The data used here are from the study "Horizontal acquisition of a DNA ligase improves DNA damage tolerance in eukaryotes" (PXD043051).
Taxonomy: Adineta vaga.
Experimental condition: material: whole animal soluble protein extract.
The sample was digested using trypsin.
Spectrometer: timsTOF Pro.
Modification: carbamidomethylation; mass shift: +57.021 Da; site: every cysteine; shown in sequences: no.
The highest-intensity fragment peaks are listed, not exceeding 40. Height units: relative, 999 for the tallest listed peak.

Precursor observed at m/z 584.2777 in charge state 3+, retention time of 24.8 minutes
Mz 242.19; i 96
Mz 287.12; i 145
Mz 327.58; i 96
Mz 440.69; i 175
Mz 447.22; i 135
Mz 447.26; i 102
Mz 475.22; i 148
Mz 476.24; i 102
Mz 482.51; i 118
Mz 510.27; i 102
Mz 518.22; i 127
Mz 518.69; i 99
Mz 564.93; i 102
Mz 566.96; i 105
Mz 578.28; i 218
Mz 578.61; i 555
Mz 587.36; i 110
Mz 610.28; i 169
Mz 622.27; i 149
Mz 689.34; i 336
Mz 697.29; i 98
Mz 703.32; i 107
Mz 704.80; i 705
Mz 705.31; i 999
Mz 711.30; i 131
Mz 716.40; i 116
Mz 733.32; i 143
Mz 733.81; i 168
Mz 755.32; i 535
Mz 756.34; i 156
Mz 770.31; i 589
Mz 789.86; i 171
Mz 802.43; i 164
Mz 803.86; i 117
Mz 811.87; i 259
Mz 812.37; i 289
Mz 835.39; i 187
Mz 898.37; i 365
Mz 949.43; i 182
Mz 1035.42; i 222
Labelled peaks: 610.28 = y4, 770.31 = y5 +C, 898.37 = y6 +Q, 1035.42 = y7 +H, 518.22 = y7++, 704.80 = y10++ +PFE, 755.32 = y11++ +T, 811.87 = y12++ +I, 242.19 = b2 +KI, 587.36 = b5 +TPF, 716.40 = b6 +E, 578.28 = parent-H2O+++, 578.61 = parent-NH3+++, 475.22 = TPFE internal, 705.31 = y10++ isotope, 812.37 = y12++ isotope
Shortlist:
- KITPFEHQCFCQR (near certain, 99%)
Elemental formula: C76H115N23O21S2
Intensity explained: 62%
Bond coverage: 8 of 12
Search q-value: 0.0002